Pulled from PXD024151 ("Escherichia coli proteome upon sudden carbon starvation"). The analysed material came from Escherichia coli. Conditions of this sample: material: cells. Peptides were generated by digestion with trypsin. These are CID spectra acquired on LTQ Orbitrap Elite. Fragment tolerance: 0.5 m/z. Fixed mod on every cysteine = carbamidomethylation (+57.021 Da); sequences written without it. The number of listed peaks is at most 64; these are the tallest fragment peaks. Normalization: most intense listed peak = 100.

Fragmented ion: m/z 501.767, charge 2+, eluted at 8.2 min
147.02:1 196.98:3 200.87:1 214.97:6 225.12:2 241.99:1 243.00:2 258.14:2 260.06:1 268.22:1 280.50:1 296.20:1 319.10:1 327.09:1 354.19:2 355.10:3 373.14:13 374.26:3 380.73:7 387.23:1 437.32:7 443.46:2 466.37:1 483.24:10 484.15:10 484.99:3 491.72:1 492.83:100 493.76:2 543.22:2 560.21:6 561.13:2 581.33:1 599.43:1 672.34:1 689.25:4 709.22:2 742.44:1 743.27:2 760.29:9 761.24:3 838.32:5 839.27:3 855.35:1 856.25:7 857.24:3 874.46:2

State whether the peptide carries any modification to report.
No, none to report.

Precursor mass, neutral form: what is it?
1001.519 Da, from (m/z − 1.00728) × 2.

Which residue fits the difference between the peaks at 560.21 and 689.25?
They sit 129.04 apart, and that matches glutamate (E) (residue mass 129.04).

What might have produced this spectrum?
1. ELAERQEK (0.99)

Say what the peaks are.
560.21: y4 | 689.25: y5 | 760.29: y6 | 380.73: y6^2+ | 437.32: y7^2+ | 243.00: b2 | 856.25: b7 | 838.32: b7-H2O | 214.97: a2 | 492.83: precursor-H2O^2+ | 561.13: y4 isotope | 761.24: y6 isotope | 857.24: b7 isotope

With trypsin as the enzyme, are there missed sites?
The chain stayed uncut after R5, which makes 1.

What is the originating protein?
DNA-binding protein StpA (stpA, P0ACG2), residues 50 to 57.